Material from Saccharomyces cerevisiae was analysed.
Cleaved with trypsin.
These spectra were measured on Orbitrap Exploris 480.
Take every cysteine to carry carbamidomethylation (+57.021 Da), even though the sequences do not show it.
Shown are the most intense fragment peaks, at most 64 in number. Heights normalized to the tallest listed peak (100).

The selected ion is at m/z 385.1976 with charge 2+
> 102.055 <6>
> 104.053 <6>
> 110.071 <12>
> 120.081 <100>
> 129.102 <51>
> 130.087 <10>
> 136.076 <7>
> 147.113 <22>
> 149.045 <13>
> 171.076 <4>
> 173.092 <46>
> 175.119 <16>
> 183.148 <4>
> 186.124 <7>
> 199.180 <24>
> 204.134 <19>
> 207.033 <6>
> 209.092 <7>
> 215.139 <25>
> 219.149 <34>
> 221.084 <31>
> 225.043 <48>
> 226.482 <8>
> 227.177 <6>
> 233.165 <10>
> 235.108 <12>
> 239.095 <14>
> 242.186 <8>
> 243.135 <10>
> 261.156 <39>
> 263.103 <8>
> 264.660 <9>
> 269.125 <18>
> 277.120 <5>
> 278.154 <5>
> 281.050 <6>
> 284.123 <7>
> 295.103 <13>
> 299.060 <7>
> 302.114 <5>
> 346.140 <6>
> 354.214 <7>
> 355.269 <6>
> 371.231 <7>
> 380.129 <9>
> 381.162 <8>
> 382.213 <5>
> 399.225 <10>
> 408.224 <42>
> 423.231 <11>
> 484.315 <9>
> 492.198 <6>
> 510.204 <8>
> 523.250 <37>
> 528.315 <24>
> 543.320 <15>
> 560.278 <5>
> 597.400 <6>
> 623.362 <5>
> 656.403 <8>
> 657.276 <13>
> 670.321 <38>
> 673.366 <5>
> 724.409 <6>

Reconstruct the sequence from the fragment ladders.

Given a precursor m/z of 385.1976 and a charge of 2+, the neutral mass equals 768.381 Da.

The y ions, taken from the C-terminus, build up from water plus a proton (19.018):
y1 147.113: +128.095 = K
y2 204.134: +57.021 = G
y3 261.156: +57.022 = G
y4 408.224: +147.068 = F
y5 523.250: +115.026 = D
y6 670.321: +147.071 = F
Gap from the last y ion to MH+: 99.07 = V

The matching peptide is VFDFGGK; 768.381 Da is its calculated mass.

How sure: 99%
Matched peaks: 120.081 [immonium F] | 129.102 [y1-18] | 130.087 [y1-17] | 147.113 [y1] | 186.124 [y2-18] | 204.134 [y2] | 219.149 [a2] | 261.156 [y3] | 408.224 [y4] | 523.250 [y5] | 670.321 [y6]